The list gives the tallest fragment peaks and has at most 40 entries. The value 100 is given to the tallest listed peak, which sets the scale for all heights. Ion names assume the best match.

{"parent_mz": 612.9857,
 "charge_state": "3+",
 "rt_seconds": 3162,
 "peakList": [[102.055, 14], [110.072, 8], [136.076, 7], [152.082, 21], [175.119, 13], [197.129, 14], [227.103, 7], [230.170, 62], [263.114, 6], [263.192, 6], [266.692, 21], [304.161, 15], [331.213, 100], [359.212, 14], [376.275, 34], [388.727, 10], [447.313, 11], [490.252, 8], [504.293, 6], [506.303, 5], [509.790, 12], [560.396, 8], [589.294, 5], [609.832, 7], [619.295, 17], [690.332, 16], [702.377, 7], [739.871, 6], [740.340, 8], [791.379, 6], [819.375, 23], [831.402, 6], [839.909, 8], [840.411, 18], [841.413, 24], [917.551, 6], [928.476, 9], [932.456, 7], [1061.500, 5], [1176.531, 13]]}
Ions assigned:
m/z 102.055: Imm-E
m/z 230.170: cleaved tag
m/z 266.692: y2^2
m/z 331.213: y3^2
m/z 359.212: b1
m/z 376.275: y1
m/z 388.727: y4^2
m/z 490.252: b2
m/z 509.790: y6^2
m/z 609.832: y8^2
m/z 619.295: b3
m/z 690.332: b4
m/z 739.871: y10^2
m/z 791.379: a5
m/z 819.375: b5
m/z 932.456: b6
m/z 1061.500: b7
m/z 1176.531: b8
Leading candidate: (tmt)-EMEAELEDERK(tmt)
Certainty: 99%
Chemical formula: C71[13C]8H131N17[15N]2O28S; Precursor error: +0.7 ppm; Explained intensity: 63%; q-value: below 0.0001; Protein's organism: Mus musculus; Precursor neutral mass: 1835.935 Da; Order taken from the database: none

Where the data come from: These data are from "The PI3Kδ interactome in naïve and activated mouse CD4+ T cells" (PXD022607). Sample source (organism): Mus musculus. Experimental condition: material: CD4+ T cell blasts; extract: streptavidin affinity purification; mixed: p110δ-AviTag vs control pull-down, unstimulated vs TCR-stimulated. Digestion protease: trypsin. Precursors were fragmented using HCD; instrument: Q Exactive Plus.